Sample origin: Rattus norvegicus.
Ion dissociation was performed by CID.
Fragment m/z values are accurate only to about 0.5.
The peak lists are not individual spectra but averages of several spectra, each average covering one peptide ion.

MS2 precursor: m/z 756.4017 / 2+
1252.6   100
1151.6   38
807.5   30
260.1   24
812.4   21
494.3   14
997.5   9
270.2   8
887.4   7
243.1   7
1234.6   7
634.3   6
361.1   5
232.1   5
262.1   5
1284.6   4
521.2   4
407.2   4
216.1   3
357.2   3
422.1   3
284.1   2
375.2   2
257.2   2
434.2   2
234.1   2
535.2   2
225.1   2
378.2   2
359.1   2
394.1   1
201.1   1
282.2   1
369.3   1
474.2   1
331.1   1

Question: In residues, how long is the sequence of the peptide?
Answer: Length: 13 residues.

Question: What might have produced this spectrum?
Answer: VC(+57.02)TC(+57.02)LATVLSFLK [0.99]

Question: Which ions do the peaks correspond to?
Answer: 232.1 is a2 | 260.1 is b2 or y2 | 361.1 is b3 | 407.2 is y3 | 494.3 is y4 | 521.2 is b4 | 634.3 is b5 | 807.5 is y7 | 887.4 is b8-H2O | 1151.6 is y10 | 1252.6 is y11

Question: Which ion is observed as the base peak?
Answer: m/z 1252.6 is y11: the last 11 residues (TCLATVLSFLK), charge 1+.